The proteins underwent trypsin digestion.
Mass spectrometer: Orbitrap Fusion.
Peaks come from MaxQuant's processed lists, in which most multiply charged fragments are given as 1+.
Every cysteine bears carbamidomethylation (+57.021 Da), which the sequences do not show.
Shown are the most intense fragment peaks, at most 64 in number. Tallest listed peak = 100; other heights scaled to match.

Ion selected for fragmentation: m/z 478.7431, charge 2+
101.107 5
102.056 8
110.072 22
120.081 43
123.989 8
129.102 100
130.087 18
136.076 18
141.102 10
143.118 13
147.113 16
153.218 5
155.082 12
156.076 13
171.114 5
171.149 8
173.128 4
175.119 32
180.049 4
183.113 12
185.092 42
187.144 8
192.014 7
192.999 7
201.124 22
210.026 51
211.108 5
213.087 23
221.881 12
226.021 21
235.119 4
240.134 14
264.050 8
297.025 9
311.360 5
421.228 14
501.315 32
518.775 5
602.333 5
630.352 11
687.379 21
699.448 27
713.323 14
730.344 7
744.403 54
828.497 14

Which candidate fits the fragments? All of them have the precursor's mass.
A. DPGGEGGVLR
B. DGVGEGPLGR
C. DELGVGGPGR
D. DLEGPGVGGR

Candidate A: DPGGEGGVLR. b and y ion matches: 7 for A, 2 for B, 2 for C and 2 for D.

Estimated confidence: secure
Explained peaks: 102.06 [immonium E] | 175.12 [y1] | 185.09 [a2] | 213.09 [b2] | 421.23 [y9++] | 501.32 [y5] | 630.35 [y6] | 687.38 [y7] | 744.40 [y8]